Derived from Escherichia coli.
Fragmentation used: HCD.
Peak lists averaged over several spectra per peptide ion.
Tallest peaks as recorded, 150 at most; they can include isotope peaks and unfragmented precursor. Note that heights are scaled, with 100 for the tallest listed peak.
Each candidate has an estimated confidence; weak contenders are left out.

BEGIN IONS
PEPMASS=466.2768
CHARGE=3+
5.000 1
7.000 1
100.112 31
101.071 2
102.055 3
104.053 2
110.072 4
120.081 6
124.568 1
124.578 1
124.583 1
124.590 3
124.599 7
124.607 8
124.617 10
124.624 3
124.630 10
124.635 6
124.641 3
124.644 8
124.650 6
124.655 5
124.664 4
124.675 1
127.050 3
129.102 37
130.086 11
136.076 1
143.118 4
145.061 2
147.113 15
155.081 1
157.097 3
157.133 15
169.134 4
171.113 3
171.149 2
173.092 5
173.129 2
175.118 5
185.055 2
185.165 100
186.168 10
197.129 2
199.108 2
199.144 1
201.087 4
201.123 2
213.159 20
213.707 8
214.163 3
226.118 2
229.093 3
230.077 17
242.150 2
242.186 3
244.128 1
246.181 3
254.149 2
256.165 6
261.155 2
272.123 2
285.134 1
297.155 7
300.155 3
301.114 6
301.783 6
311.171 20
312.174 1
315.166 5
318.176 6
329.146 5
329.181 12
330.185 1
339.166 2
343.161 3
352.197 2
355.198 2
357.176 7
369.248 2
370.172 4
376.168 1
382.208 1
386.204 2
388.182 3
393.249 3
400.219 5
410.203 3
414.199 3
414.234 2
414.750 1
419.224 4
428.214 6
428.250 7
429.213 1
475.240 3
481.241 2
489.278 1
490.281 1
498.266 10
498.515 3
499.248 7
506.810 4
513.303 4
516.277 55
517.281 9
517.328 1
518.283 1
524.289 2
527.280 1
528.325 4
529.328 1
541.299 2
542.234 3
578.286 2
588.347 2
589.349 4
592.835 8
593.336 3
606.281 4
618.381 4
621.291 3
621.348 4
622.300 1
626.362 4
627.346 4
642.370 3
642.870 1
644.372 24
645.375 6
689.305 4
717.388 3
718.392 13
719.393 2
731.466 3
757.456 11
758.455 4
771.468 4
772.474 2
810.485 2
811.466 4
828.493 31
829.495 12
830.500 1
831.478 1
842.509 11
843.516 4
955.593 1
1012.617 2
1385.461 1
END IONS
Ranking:
1) IVGDGI[Methyl]AIKPTGNK | 99%
PTMs: methylation on I6
Molecular formula: C62H109N17O19
Share of listed intensity explained: 54%
Organism: Escherichia coli
Ion assignments: 129.10 is y1-H2O, 130.09 is y1-NH3, 147.11 is y1, 157.10 is int. VG, 171.11 is int. PT-CO, 171.15 is int. I[Methyl]A-CO, 185.17 is a2, 186.17 is a2 isotope, 199.11 is int. PT, 199.14 is int. I[Methyl]A, 213.16 is b2, 214.16 is b2 isotope, 230.08 is int. GDG, 242.19 is a3, 244.13 is y2-NH3, 256.17 is int. GI[Methyl]A, 261.16 is y2, 272.12 is int. VGD, 300.16 is int. DGI[Methyl], 318.18 is y3, 329.15 is int. VGDG, 357.18 is int. GDGI[Methyl], 369.25 is int. GI[Methyl]AI, 370.17 is int. PTGN, 414.75 is y8++, 419.22 is y4, 498.27 is y5-H2O, 499.25 is y5-NH3, 506.81 is y10++, 516.28 is y5, 517.28 is y5 isotope, 518.28 is y5 2nd isotope, 592.84 is y12++, 593.34 is y12++ isotope, 626.36 is y6-H2O, 627.35 is y6-NH3, 642.37 is y13++, 642.87 is y13++ isotope, 644.37 is y6, 645.38 is y6 isotope, 757.46 is y7, 758.46 is y7 isotope, 810.49 is y8-H2O, 811.47 is y8-NH3, 828.49 is y8, 829.50 is y8 isotope, 830.50 is y8 2nd isotope, 955.59 is y9, 1012.62 is y10